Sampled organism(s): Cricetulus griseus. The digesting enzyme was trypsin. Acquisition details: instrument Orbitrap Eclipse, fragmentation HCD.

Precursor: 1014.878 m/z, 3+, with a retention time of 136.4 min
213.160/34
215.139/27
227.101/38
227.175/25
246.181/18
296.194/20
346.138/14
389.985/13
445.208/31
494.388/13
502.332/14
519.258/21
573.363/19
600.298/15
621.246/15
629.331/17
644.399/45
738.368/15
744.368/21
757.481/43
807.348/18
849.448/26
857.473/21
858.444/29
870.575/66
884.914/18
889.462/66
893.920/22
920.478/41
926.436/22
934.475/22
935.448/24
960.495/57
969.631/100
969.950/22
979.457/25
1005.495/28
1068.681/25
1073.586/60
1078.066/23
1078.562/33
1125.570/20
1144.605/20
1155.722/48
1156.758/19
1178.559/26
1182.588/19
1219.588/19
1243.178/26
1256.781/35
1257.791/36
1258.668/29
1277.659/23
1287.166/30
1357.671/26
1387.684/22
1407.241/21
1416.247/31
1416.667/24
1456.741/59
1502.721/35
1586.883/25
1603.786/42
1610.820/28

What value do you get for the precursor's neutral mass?
3041.612 Da; that is (m/z − 1.00728) times 3.

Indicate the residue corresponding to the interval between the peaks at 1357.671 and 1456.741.
The gap amounts to 99.070; the matching residue is valine (V) at residue mass 99.068.

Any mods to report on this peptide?
No reportable modification.

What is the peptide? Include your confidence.
1. VLCELADLQDKEVGDGTTSVVIIAAELLK (secure, 99%)

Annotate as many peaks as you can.
213.160 -> b2; 445.208 -> b4; 502.332 -> y4; 573.363 -> y5; 629.331 -> b6; 644.399 -> y6; 744.368 -> b7; 757.481 -> y7; 870.575 -> y8; 884.914 -> b17-H2O^2; 893.920 -> b17^2; 935.448 -> b18-H2O^2; 969.631 -> y9; 979.457 -> b19-NH3^2; 1155.722 -> y11; 1243.178 -> y24^2; 1256.781 -> y12; 1257.791 -> y12+i; 1357.671 -> b12; 1407.241 -> y27-NH3^2; 1456.741 -> b13; 1586.883 -> y16